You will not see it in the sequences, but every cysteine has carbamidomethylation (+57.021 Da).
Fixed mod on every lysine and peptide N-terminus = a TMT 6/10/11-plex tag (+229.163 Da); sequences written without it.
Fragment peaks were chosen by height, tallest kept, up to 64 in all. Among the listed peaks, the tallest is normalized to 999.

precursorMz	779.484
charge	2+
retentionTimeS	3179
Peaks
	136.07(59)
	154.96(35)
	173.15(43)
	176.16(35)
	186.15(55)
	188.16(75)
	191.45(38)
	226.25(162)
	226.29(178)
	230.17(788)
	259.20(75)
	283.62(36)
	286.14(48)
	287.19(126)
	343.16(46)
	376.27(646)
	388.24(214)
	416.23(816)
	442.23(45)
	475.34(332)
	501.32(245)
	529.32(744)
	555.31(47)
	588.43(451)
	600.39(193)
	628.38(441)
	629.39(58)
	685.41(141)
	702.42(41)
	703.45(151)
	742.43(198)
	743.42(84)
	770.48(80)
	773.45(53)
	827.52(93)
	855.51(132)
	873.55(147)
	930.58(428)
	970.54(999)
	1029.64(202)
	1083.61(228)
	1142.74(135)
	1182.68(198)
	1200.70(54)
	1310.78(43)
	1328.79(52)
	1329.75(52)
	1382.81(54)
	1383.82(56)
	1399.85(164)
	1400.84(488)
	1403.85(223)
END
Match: GELVGGLDIVK
Est. probability: 99%
Backbone bonds with an ion: 10 of 10; Protein match: Glutaredoxin-3 (GLRX3, O76003); Taxon: Homo sapiens; Observed mass: 1556.953 Da
Fragment ions:
- 376.27: y1
- 475.34: y2
- 588.43: y3
- 703.45: y4
- 873.55: y6
- 930.58: y7
- 1029.64: y8
- 1142.74: y9
- 287.19: b1
- 416.23: b2
- 529.32: b3
- 628.38: b4
- 685.41: b5
- 742.43: b6
- 855.51: b7
- 970.54: b8
- 1083.61: b9
- 1182.68: b10
- 259.20: a1
- 388.24: a2
- 501.32: a3
- 600.39: a4
- 827.52: a7
- 770.48: precursor-H2O^2
- 286.14: int GLD
- 230.17: cleaved tag

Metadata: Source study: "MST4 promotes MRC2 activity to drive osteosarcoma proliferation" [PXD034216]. The sample is from Homo sapiens. The sample: strain: SaOS-2; material: osteosarcoma cells; tmt mix: MST4 overexpression and empty vector control, three replicates each. Digestion was done with trypsin. How were the spectra acquired? On Orbitrap Fusion, using HCD.